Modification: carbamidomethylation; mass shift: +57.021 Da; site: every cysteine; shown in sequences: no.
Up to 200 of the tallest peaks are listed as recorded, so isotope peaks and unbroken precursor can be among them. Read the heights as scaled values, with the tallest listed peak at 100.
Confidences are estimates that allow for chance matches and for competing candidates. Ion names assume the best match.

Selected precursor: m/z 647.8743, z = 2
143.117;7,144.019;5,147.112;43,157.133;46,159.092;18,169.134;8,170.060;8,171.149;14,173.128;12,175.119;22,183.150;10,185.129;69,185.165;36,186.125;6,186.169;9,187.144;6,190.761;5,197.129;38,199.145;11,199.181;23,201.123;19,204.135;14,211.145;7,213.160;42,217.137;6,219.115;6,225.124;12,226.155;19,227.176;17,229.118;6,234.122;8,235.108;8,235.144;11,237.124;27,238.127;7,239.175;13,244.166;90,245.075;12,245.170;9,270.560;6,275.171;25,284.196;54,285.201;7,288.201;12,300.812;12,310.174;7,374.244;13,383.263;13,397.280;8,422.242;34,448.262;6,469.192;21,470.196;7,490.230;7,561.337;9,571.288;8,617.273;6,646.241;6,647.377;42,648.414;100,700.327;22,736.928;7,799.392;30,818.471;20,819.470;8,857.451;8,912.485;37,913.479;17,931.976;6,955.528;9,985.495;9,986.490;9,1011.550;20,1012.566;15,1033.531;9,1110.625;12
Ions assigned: 147.112 = y1, 310.174 = y2, 571.288 = y4, 700.327 = y5, 799.392 = y6, 912.485 = y7, 1011.550 = y8, 1110.625 = y9, 185.129 = b2, 284.196 = b3, 383.263 = b4, 157.133 = a2, 490.230 = int(VENF), 285.201 = b3 13C
Assignment: ALVVLVENFYK (99%)
Modified residues: none | Elemental formula: C63H99N13O16 | Matched intensity: 27% | Bond coverage: 8 of 10 | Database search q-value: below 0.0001 | Protein match: Protein S100-A16 (S100a16, A6J6N9) | Protein positions: 11-21 | Taxon: Rattus norvegicus | Observed mass: 1293.734 Da | Stretches of unproven order: A1-L2, N8-F9

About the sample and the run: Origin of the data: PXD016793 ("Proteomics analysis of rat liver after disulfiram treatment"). In terms of species, the sample is from Rattus norvegicus. Sample details: strain: Sprague-Dawley; material: liver; treatment: disulfiram; dose: 100 mg/kg body weight; medium: standard diet; time: 12 weeks. The protein sample was treated with trypsin for digestion. Fragmentation by HCD; spectra measured on Q Exactive.